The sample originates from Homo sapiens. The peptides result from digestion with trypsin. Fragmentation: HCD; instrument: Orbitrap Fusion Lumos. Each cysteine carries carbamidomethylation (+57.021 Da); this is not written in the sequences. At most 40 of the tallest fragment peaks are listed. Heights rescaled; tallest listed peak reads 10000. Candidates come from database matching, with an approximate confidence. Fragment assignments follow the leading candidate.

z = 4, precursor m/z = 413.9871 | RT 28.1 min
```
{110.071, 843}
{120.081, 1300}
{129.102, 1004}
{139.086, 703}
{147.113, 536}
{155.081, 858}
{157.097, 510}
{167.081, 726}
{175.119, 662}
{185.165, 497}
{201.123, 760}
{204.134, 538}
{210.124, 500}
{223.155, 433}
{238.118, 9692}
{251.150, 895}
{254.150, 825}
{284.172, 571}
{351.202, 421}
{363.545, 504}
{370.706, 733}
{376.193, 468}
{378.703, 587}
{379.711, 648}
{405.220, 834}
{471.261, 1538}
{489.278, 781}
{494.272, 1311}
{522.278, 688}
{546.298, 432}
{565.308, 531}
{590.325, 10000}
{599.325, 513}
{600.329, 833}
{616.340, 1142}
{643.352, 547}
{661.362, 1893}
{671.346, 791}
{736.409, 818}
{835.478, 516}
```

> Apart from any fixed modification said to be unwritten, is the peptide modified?
No, none.

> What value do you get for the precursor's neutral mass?
Taking the proton mass 1.00728 off the m/z and then multiplying by 4 gives 1651.919 Da.

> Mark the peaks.
imm H	110.071
y_1-H2O	129.102
y_1	147.113
b_4-H2O^2	210.124
a_2	223.155
b_2	251.150
y_2	284.172
y_10^3	363.545
b_5	494.272
y_4	522.278
b_6	565.308
y_12-NH3^2	600.329
y_6	736.409
y_7	835.478

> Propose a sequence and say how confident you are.
HLSVGAPGVVTITHHK
Match probability: 0.99
Could also be: none

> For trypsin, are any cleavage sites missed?
Missed cleavages: none.

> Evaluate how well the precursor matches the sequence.
The m/z should be 413.9862 in theory, so the error is +2.1 ppm.